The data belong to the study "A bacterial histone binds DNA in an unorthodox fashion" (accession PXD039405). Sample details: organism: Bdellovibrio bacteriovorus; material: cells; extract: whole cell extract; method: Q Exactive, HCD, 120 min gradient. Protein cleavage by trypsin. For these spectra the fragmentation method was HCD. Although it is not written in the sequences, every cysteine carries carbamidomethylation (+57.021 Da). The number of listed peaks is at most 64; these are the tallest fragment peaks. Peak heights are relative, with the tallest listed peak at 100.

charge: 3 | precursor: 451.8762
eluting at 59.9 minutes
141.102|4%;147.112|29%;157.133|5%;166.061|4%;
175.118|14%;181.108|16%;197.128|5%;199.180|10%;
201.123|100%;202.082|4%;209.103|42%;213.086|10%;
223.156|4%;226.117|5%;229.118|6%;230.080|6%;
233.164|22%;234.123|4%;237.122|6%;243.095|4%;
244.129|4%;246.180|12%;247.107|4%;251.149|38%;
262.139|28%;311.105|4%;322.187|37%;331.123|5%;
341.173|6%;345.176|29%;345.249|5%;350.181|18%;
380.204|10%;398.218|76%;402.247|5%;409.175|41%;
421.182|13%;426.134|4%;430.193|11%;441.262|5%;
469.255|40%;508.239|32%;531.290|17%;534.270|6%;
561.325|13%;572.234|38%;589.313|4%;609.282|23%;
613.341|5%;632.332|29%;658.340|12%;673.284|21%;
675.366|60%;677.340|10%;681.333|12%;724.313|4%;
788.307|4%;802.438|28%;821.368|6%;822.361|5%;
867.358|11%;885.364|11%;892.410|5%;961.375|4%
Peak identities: {"147.11": "y1 +K", "262.14": "y2 +D", "409.18": "y3 +M[Oxidation]", "572.23": "y4 +Y", "673.28": "y5 +T", "788.31": "y6 +D", "885.36": "y7 +P", "398.22": "b3 +FLH", "469.26": "b4 +A", "681.33": "b6 +PD", "341.17": "b6++", "244.13": "y2-H2O", "345.18": "y3-CH4SO", "508.24": "y4-CH4SO", "609.28": "y5-CH4SO", "724.31": "y6-CH4SO", "821.37": "y7-CH4SO", "867.36": "y7-H2O", "380.20": "b3-H2O", "233.16": "a2", "441.26": "a4", "322.19": "int(LHA)", "421.18": "int(HAPD)", "426.13": "int(YM[Oxidation]D)"}
Matches: {"FLHAPDTYM[Oxidation]DK": "99%"}
Formula: C61H88N14O19S | Calculated mass: 1352.6071 Da | Error: -0.2 ppm | Cleavages seen: 8 of 10 | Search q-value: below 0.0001 | Precursor neutral mass: 1352.607 Da | Stretches of unproven order: F1-H3
Probable co-eluting peptide: VGLTEAGVR/2 at m/z 451.26, with y1 175.12, y4 402.25, y5 531.29, y6 632.33, y8 802.44